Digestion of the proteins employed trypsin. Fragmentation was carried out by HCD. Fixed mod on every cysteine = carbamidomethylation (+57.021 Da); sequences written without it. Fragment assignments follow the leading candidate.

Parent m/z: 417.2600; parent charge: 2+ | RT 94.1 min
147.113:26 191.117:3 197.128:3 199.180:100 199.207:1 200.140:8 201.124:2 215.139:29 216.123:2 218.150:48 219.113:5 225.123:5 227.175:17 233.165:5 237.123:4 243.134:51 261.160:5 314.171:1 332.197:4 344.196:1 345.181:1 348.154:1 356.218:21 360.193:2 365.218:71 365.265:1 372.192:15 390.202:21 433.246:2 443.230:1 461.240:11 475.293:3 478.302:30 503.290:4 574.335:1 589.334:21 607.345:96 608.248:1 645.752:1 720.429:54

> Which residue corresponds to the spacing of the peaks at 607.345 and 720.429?
Between the peaks lies a gap of 113.084, matching leucine or isoleucine (L/I), for which the residue mass is 113.084.

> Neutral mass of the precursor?
By the relation M = (m/z − 1.00728) × 2, M is 832.505 Da.

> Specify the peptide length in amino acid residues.
7 amino acid residues.

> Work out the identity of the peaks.
147.11: y1, 218.15: y2, 365.22: y3, 478.30: y4, 607.35: y5, 720.43: y6, 227.18: b2, 356.22: b3, 200.14: y2-H2O, 201.12: y2-NH3, 589.33: y5-H2O, 199.18: a2, 191.12: int(FA-CO), 215.14: int(IE-CO), 219.11: int(FA), 225.12: int(IE-H2O), 233.17: int(IF-CO), 243.13: int(IE), 261.16: int(IF), 332.20: int(IFA), 372.19: int(EIF-H2O), 390.20: int(EIF), 461.24: int(EIFA), 503.29: int(IEIF)

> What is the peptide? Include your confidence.
IIEIFAK (confidence 0.99)